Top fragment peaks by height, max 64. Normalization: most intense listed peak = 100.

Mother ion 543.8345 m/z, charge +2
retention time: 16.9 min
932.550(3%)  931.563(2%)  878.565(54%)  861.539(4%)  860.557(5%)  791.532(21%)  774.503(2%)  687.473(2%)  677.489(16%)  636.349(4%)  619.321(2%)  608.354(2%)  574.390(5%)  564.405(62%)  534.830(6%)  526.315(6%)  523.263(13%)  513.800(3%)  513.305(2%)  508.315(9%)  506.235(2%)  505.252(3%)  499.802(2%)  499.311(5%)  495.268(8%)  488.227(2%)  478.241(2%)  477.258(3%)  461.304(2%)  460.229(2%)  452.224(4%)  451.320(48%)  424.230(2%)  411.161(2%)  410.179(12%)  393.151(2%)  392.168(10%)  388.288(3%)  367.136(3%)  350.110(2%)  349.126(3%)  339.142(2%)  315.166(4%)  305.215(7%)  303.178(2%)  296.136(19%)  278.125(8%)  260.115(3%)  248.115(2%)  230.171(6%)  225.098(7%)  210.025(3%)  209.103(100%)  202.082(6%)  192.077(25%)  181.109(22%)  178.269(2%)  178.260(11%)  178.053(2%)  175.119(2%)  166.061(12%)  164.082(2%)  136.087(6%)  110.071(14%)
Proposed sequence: AHSNILK[TMTpro] (99%)
Calculated monoisotopic mass: 1085.6518 Da; Mass error: +2.4 ppm; Backbone bonds with an ion: 6 of 6; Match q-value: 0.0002; Species: Mus musculus; Precursor neutral mass: 1085.654 Da
What each peak is: 209.103 [b2] | 564.405 [y2] | 878.565 [y5] | 451.320 [y1] | 181.109 [a2] | 791.532 [y4] | 296.136 [b3] | 677.489 [y3] | 110.071 [imm. H] | 523.263 [b5] | 410.179 [b4] | 392.168 [b4-H2O] | 508.315 [y6(2+)] | 278.125 [b3-H2O] | 495.268 [a5] | 225.098 [internal-HS] | 305.215 [intact tag] | 534.830 [p-H2O(2+)] | 202.082 [internal-SN] | 499.311 [y6-H2O(2+)] | 860.557 [y5-H2O] | 636.349 [b6] | 861.539 [y5-NH3] | 315.166 [internal-SNI] | 452.224 [internal-HSNI] | 505.252 [b5-H2O] | 499.802 [y6-NH3(2+)] | 339.142 [internal-HSN] | 774.503 [y4-NH3] | 393.151 [b4-NH3] | 608.354 [a6] | 619.321 [b6-NH3] | 506.235 [b5-NH3]

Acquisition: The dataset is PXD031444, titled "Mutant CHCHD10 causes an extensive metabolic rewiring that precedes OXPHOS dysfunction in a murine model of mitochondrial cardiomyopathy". This sample is of Mus musculus origin. Recorded for this sample: material: heart. Cleavage enzyme: trypsin. These are HCD spectra acquired on Orbitrap Fusion Lumos.